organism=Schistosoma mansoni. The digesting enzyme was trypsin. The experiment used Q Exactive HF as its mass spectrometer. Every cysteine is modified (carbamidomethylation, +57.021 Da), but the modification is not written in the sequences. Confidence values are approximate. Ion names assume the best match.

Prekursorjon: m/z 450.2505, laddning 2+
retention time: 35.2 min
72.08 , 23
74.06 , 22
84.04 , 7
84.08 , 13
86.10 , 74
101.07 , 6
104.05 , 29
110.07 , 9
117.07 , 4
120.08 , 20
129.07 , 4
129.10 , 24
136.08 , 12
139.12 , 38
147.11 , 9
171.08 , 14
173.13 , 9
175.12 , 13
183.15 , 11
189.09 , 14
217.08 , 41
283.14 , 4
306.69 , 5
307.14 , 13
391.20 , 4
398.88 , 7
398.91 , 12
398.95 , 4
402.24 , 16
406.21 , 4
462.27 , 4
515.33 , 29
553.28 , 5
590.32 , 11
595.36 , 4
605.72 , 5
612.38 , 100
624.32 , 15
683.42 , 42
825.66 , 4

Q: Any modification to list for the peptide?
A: Negative.

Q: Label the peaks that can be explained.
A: [(612.38, "y5"), (86.10, "imm(L/I)"), (683.42, "y6"), (217.08, "b2"), (515.33, "y4"), (74.06, "a1"), (402.24, "y3"), (189.09, "a2"), (175.12, "y1"), (306.69, "y5^2"), (595.36, "y5-NH3")]

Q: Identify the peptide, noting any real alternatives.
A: TDAPINLR, probability 0.99

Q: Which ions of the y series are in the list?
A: y1, y3, y4, y5 and y6.

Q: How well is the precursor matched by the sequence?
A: From the calculated m/z, 450.2509, an error of -0.9 ppm follows.

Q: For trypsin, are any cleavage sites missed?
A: No site was missed.

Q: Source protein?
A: Putative heat shock protein (G4VJ99), residues 324 to 331; the same sequence is also encoded elsewhere (other genes: 1).